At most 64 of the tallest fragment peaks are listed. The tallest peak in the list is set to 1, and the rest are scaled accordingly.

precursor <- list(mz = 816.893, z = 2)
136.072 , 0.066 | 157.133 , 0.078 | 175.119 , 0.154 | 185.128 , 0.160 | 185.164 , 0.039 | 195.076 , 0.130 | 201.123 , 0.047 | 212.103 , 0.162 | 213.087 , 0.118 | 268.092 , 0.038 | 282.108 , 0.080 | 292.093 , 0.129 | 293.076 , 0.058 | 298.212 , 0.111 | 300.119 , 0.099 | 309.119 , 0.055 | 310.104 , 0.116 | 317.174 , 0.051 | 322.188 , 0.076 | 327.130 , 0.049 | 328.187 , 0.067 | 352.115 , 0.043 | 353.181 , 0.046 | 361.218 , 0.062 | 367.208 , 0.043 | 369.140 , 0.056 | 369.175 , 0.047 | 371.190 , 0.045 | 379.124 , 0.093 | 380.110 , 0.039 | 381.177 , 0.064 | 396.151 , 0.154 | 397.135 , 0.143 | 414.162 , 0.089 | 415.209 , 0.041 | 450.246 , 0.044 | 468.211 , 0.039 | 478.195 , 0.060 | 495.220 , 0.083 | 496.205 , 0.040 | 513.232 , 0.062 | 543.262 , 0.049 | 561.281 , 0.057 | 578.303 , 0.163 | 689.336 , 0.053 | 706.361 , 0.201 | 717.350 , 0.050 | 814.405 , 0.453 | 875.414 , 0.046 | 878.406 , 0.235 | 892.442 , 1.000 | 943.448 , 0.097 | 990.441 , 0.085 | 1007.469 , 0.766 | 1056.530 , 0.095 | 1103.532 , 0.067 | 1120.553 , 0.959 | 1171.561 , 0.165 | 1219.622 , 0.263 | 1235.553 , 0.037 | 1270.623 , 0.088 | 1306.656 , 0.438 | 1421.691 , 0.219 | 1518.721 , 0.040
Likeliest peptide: NPDSVLDWQQQFR, 99%
Mods: none
Formula: C72H105N21O23
Calculated monoisotopic mass: 1631.7692 Da
Intensity explained: 69%
Bond coverage: 12 of 12
From protein: EF-hand domain-containing protein (g.34039, A0A1B6FCQ7)
Order not fixed by the main ion series: none
Peak labels:
175.119  y(1)
322.188  y(2)
450.246  y(3)
578.303  y(4)
706.361  y(5)
892.442  y(6)
1007.469  y(7)
1120.553  y(8)
1219.622  y(9)
1306.656  y(10)
1421.691  y(11)
1518.721  y(12)
212.103  b(2)
327.130  b(3)
414.162  b(4)
513.232  b(5)
561.281  y(4)-NH3
689.336  y(5)-NH3
875.414  y(6)-NH3
990.441  y(7)-NH3
1103.532  y(8)-NH3
195.076  b(2)-NH3
309.119  b(3)-H2O
310.104  b(3)-NH3
396.151  b(4)-H2O
397.135  b(4)-NH3
495.220  b(5)-H2O
496.205  b(5)-NH3
213.087  internal PD
282.108  internal PDS-H2O
300.119  internal PDS
328.187  internal VLD
Apparently also in the isolation window: AILVDLEPGTM[Oxidation]DSVR/2 at m/z 816.42, with b(2) 185.128, b(3) 298.212, y(3) 361.218, y(8) 878.406, y(11) 1235.553

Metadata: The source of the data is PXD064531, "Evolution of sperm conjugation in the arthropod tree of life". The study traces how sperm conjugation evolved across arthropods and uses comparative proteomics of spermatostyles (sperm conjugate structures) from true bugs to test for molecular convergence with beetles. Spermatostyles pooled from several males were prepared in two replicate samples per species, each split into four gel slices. Sample details: organism: Cuerna striata; material: spermatostyles (pooled from several males); extract: SDS-PAGE gel slice, in-gel tryptic digest; fraction: gel slice 4. The proteins were cleaved with trypsin. Run on Orbitrap Fusion Lumos.